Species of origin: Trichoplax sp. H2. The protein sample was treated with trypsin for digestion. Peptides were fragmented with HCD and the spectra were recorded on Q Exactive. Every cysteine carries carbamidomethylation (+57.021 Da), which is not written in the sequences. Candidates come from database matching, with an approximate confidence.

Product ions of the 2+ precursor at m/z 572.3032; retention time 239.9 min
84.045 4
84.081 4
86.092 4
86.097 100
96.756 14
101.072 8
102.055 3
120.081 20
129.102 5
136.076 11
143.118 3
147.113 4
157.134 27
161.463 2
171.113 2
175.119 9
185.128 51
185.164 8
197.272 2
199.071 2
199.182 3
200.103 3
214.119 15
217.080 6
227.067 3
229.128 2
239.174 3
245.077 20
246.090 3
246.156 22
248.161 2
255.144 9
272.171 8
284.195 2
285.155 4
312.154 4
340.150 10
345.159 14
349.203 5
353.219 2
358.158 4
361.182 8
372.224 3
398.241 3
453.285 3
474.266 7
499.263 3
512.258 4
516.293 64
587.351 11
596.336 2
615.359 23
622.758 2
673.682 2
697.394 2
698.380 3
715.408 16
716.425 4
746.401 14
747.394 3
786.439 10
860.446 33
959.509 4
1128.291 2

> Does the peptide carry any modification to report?
No, none to report.

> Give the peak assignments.
ion	m/z
y1	175.12
y2	246.16
y3	361.18
y4	474.27
y5	587.35
y6	715.41
y7	786.44
b2	245.08
b3	358.16
y2-NH3	229.13
y6-H2O	697.39
y6-NH3	698.38
y6-H2O²⁺	349.20
y9-NH3²⁺	499.26
b2-H2O	227.07
b3-H2O	340.15
a1	102.06
a2	217.08
immonium E-H2O	84.05
immonium L/I	86.10
immonium Q	101.07

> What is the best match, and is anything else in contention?
EDLAQLLDAR
Certainty: 99%
Other contenders: nothing close

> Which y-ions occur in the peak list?
y1, y2, y3, y4, y5, y6 and y7.

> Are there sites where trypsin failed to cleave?
The peptide contains none.